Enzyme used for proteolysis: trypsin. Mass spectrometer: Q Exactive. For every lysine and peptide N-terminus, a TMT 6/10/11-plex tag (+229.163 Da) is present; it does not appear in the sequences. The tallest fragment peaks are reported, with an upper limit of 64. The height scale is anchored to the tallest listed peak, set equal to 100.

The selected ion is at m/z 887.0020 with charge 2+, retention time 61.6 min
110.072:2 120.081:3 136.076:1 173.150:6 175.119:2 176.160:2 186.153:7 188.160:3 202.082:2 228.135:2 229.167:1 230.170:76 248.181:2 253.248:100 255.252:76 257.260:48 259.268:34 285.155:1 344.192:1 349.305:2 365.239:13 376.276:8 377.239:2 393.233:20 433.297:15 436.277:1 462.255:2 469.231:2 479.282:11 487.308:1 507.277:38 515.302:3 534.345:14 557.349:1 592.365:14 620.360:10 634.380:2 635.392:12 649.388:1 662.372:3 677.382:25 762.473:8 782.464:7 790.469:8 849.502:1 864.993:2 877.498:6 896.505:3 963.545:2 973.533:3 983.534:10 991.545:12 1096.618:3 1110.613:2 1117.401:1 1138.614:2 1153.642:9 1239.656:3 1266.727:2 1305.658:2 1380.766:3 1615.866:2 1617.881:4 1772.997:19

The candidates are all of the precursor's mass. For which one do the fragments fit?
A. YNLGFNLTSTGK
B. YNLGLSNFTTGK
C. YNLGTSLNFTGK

Option B. Matches (b and y ions) = 12 for A, 20 for B and 12 for C.

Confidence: 99%
Assignments: 376.276 y1 | 433.297 y2 | 534.345 y3 | 635.392 y4 | 782.464 y5 | 896.505 y6 | 983.534 y7 | 1096.618 y8 | 1153.642 y9 | 1266.727 y10 | 1380.766 y11 | 393.233 b1 | 507.277 b2 | 620.360 b3 | 677.382 b4 | 790.469 b5 | 877.498 b6 | 991.545 b7 | 1138.614 b8 | 1239.656 b9 | 973.533 b7-18 | 365.239 a1 | 479.282 a2 | 592.365 a3 | 649.388 a4 | 762.473 a5 | 849.502 a6 | 963.545 a7 | 1110.613 a8 | 1772.997 parent | 285.155 internal-NLG | 120.081 imm F | 136.076 imm Y | 230.170 whole tag